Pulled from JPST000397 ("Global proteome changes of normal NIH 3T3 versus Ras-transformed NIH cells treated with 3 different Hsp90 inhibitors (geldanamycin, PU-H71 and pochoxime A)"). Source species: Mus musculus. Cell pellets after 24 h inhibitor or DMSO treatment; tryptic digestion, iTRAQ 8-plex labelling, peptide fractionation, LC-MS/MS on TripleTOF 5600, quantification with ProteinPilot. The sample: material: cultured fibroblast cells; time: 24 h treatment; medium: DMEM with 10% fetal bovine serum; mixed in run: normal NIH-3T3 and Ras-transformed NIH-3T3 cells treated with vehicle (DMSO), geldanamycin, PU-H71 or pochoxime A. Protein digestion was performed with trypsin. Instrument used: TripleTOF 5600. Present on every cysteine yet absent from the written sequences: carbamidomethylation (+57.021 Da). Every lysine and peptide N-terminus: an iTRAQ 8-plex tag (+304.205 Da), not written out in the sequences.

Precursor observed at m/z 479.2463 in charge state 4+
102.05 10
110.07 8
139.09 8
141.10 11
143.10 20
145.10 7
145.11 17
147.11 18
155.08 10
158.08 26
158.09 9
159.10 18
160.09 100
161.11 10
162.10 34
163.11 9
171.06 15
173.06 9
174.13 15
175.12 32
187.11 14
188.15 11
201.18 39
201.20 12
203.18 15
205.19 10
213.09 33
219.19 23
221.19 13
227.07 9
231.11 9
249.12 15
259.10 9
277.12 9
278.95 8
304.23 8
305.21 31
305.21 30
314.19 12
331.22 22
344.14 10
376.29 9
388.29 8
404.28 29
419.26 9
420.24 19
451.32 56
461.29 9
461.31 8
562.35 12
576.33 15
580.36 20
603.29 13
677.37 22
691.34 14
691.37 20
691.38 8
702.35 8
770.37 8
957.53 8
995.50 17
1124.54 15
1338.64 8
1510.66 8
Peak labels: {"y1": 175.12, "y2": 331.22, "y8": 995.50, "y9": 1124.54, "y11": 1338.64, "y13": 1510.66, "b1": 404.28, "b2": 461.31, "b3": 576.33, "b4": 691.37, "y1-NH3": 158.09, "y2-NH3": 314.19, "y5-NH3": 603.29, "y6-NH3": 702.35, "a1": 376.29, "tag ion": 305.21}
Best hit: VGDDVEFEVSSDRR (confidence 0.90)
Intensity explained: 24%
Bonds covered: 8 of 13
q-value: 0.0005
Organism: Mus musculus
Order taken from the database: F7-D12